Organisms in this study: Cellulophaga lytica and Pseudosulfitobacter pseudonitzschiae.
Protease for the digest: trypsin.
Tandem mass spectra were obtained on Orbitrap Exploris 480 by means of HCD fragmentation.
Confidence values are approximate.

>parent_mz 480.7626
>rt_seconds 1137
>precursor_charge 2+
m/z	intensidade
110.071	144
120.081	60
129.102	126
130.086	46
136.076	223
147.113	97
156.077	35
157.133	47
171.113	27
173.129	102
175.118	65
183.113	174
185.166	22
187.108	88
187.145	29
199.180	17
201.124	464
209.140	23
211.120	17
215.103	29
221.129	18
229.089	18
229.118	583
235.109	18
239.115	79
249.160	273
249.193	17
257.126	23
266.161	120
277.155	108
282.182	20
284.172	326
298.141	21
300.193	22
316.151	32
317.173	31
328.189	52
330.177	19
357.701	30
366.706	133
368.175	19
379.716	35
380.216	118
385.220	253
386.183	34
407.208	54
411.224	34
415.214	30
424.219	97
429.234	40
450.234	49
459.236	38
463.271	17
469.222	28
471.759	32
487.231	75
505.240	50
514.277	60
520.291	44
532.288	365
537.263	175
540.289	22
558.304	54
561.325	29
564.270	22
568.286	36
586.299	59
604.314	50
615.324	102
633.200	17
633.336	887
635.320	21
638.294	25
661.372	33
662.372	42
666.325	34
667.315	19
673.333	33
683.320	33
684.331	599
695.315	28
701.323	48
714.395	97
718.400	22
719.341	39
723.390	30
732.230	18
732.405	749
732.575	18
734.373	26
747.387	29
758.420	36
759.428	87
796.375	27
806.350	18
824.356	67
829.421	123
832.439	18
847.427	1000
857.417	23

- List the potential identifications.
  LDVTFTHK
Posterior probability: 0.99

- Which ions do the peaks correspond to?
  147.113	y1
284.172	y2
385.220	y3
532.288	y4
633.336	y5
317.173	y5++
732.405	y6
366.706	y6++
847.427	y7
424.219	y7++
229.118	b2
328.189	b3
429.234	b4
129.102	y1-H2O
130.086	y1-NH3
266.161	y2-H2O
514.277	y4-H2O
615.324	y5-H2O
714.395	y6-H2O
357.701	y6-H2O++
829.421	y7-H2O
415.214	y7-H2O++
411.224	b4-H2O
201.124	a2
300.193	a3
471.759	p-H2O++
187.108	DV-CO internal
211.120	TH-CO internal
215.103	DV internal
239.115	TH internal
298.141	DVT-H2O internal
316.151	DVT internal
368.175	FTH-H2O internal
386.183	FTH internal
487.231	TFTH internal
110.071	imm H
120.081	imm F

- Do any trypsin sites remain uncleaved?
  Zero.

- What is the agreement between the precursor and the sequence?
  Against the calculated m/z of 480.7611, the error is +3.1 ppm.